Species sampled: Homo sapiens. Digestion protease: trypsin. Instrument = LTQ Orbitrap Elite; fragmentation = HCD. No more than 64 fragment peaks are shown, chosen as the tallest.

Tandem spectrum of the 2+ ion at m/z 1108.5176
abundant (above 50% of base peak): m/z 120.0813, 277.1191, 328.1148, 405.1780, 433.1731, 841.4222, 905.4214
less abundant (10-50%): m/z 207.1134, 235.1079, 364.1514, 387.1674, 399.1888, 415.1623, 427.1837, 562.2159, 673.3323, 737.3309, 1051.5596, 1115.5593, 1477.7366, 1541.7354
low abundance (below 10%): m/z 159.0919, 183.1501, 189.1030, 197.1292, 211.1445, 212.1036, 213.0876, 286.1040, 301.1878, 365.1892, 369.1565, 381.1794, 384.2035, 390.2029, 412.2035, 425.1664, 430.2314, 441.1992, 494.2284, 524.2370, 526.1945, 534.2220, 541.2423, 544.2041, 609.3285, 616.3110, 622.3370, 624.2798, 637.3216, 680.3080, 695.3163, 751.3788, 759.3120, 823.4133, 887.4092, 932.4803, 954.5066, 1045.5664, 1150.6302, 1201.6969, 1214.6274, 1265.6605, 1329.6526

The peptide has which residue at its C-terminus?
Lysine, symbol K.

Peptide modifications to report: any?
The answer is yes: cyclisation to pyroglutamate on the N-terminus and oxidation on M18.

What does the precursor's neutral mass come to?
(m/z − 1.00728) × 2 = 2215.021 Da.

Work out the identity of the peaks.
120.08 is imm(F) | 159.09 is imm(W) | 286.10 is b3+ | 301.19 is y3-CH4SO+ | 328.11 is PDD internal | 364.15 is SFE internal | 365.19 is y3+ | 390.20 is FEI internal | 405.18 is a4+ | 415.16 is b4-H2O+ | 427.18 is PDDV internal | 430.23 is y4-CH4SO+ | 433.17 is b4+ | 441.20 is IPDD internal | 494.23 is y4+ | 524.24 is PDDVP internal | 534.22 is a5+ | 541.24 is PAGWE internal | 544.20 is b5-H2O+ | 562.22 is b5+ | 616.31 is y5-CH4SO+ | 622.34 is PLPAGW internal | 637.32 is PDDVPL internal | 673.33 is y6-CH4SO+ | 680.31 is y5+ | 737.33 is y6+ | 841.42 is y8-CH4SO+ | 887.41 is y8-H2O+ | 905.42 is y8+ | 954.51 is y9-CH4SO+ | 1051.56 is y10-CH4SO+ | 1115.56 is y10+ | 1150.63 is y11-CH4SO+ | 1214.63 is y11+ | 1265.66 is y12-CH4SO+ | 1329.65 is y12+ | 1477.74 is y14-CH4SO+ | 1541.74 is y14+

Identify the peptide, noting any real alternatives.
[-17.0265]-QSSFEIPDDVPLPAGWEM[+15.9949]AK
P(correct): 99%